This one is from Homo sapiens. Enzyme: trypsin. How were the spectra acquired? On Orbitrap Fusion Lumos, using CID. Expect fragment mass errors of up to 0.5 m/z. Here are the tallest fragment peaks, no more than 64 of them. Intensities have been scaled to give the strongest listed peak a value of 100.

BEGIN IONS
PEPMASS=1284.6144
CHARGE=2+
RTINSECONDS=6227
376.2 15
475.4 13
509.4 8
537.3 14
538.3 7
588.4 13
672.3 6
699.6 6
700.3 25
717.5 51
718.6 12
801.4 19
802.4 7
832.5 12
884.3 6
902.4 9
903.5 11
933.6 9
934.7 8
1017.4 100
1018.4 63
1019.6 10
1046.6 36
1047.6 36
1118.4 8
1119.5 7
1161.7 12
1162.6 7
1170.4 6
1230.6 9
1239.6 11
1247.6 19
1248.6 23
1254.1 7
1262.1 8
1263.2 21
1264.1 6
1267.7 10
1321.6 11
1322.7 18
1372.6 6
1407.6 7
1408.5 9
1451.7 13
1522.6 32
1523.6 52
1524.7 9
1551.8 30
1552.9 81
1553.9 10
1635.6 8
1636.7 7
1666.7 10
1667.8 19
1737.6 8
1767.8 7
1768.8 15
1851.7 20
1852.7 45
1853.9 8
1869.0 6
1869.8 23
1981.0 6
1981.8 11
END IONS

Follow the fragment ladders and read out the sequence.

The 2+ precursor at m/z 1284.6144 corresponds to a neutral mass of 2567.214 Da.

y series from the C-terminal end, starting value H2O + H+ (19.018):
y1 376.2: +357.2 = K(+229.16)
y2 475.4: +99.2 = V
y3 588.4: +113.0 = L/I
y4 717.5: +129.1 = E
y5 832.5: +115.0 = D
y6 933.6: +101.1 = T
y7 1046.6: +113.0 = L/I
y8 1161.7: +115.1 = D
y9 1321.6: +159.9 = C(+57.02)
y11 1551.8: +230.2 = a gap that fits D + D, or E + T, or M + V (order open)
y12 1666.7: +114.9 = D
y13 1767.8: +101.1 = T
y14 1869.0: +101.2 = T
Mass difference, last y ion to MH+: 699.2 = a gap that fits K(+229.16) + L/I, after taking off the terminal +229.16 (order open)

Start at 1.007 (a proton) and follow the b series from the N-terminus:
b2 537.3: +536.3 = a gap that fits C(+57.02) + F, or C(+57.02) + M(+15.99), after taking off the terminal +229.16 (order open)
b3 700.3: +163.0 = Y
b4 801.4: +101.1 = T
b5 902.4: +101.0 = T
b6 1017.4: +115.0 = D
b7 1118.4: +101.0 = T
b8 1247.6: +129.2 = E
b9 1407.6: +160.0 = C(+57.02)
b10 1522.6: +115.0 = D
b11 1635.6: +113.0 = L/I
b13 1851.7: +216.1 = a gap that fits D + T, or E + S (order open)
b14 1981.0: +129.3 = E
Remainder from the last b ion to MH+ minus water: 569.2 = residues left unassigned

Reading, N- to C-terminus: {536.3}YTTDTEC(+57.02)DLTDELVK(+229.16) (unresolved stretches are given as masses). L is written for L/I.

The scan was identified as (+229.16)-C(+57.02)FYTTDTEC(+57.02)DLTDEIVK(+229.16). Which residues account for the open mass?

- (+229.16)-C(+57.02)F: calculated 536.262, observed 536.3
Its calculated mass is 2567.218 Da, and the precursor gives 2567.214.

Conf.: secure
Peak annotations:
- 376.2: y1 +K(+229.16)
- 475.4: y2 +V
- 588.4: y3 +I
- 717.5: y4 +E
- 832.5: y5 +D
- 933.6: y6 +T
- 1046.6: y7 +L
- 1161.7: y8 +D
- 1321.6: y9 +C(+57.02)
- 1551.8: y11 +TE
- 1666.7: y12 +D
- 1767.8: y13 +T
- 1869.0: y14 +T
- 537.3: b2 +(+229.16)-C(+57.02)F
- 700.3: b3 +Y
- 801.4: b4 +T
- 902.4: b5 +T
- 1017.4: b6 +D
- 1118.4: b7 +T
- 1247.6: b8 +E
- 1407.6: b9 +C(+57.02)
- 1522.6: b10 +D
- 1635.6: b11 +L
- 1851.7: b13 +TD
- 1981.0: b14 +E
- 699.6: y4-H2O
- 509.4: a2
- 672.3: a3
- 718.6: y4 iso1
- 802.4: b4 iso1
- 1018.4: b6 iso1
- 1119.5: b7 iso1
- 1162.6: y8 iso1
- 1636.7: b11 iso1